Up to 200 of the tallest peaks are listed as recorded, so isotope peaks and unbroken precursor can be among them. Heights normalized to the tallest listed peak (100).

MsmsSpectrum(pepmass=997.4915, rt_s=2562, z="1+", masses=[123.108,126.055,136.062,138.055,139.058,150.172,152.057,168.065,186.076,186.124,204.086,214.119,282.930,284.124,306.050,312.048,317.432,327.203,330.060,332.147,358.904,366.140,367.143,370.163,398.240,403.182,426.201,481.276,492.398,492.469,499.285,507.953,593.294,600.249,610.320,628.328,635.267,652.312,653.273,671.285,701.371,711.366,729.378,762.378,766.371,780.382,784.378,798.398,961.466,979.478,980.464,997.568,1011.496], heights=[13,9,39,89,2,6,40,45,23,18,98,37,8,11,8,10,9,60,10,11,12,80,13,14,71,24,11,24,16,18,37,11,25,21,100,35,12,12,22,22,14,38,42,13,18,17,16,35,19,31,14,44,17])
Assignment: NVIATETSY (99%)
Modified residues: none
Share of listed intensity explained: 48%
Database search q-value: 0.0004
Protein match: Desmoglein-2 (DSG2, Q14126)
Neutral mass: 996.484 Da
Residues whose order the peaks leave open: N1-V2, S8-Y9
Fragment ions: 610.320 is b6-H2O, 398.240 is b4, 327.203 is b3, 729.378 is b7, 711.366 is b7-H2O, 499.285 is b5, 214.119 is b2, 798.398 is b8-H2O, 628.328 is b6, 979.478 is precursor-H2O, 403.182 is ATET internal, 481.276 is b5-H2O, 671.285 is y6, 653.273 is y6-H2O, 600.249 is y5, 186.124 is a2, 766.371 is y7-H2O, 784.378 is y7, 370.163 is y3, 980.464 is precursor-NH3, 332.147 is TET internal

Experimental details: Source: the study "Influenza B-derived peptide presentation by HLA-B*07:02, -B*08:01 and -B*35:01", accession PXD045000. In terms of species, the sample is from Homo sapiens. Data were acquired on peptides that had not been treated with a protease. Analysis was carried out on Q Exactive.